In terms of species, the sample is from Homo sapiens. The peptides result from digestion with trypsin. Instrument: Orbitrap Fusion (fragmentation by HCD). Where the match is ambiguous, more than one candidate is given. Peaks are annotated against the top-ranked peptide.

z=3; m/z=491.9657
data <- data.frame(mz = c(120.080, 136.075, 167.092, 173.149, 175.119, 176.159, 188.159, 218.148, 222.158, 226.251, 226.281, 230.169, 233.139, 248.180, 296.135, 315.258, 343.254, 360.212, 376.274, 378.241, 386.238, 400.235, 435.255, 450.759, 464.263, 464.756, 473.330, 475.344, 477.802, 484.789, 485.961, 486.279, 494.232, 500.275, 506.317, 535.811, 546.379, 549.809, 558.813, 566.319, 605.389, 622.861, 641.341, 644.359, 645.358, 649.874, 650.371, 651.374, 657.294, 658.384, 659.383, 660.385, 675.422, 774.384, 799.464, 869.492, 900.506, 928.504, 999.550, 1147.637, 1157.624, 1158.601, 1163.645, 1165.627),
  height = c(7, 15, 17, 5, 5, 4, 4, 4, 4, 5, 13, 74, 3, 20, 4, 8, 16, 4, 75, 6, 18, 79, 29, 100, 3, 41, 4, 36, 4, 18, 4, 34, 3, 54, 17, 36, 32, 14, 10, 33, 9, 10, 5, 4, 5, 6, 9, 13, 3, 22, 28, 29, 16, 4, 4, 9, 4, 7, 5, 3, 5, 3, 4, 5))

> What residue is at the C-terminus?
Lysine, written K.

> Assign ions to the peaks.
376.274 y(1) +K[TMT6plex], 475.344 y(2) +V, 546.379 y(3) +A, 675.422 y(4) +E, 435.255 y(5)^2 +H[Carbamidomethyl], 484.789 y(6)^2 +V, 566.319 y(7)^2 +Y, 343.254 b(1) +[TMT6plex]-L, 506.317 b(2) +Y, 605.389 b(3) +V, 799.464 b(4) +H[Carbamidomethyl], 400.235 b(4)^2, 928.504 b(5) +E, 464.756 b(5)^2, 999.550 b(6) +A, 500.275 b(6)^2, 549.809 b(7)^2 +V, 315.258 a(1), 900.506 a(5), 485.961 precursor-H2O^3, 494.232 internal VH[Carbamidomethyl]EA, 136.075 imm(Y), 230.169 cleaved tag

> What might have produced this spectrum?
{"[TMT6plex]-LYVH[Carbamidomethyl]EAVK[TMT6plex]": "90%"}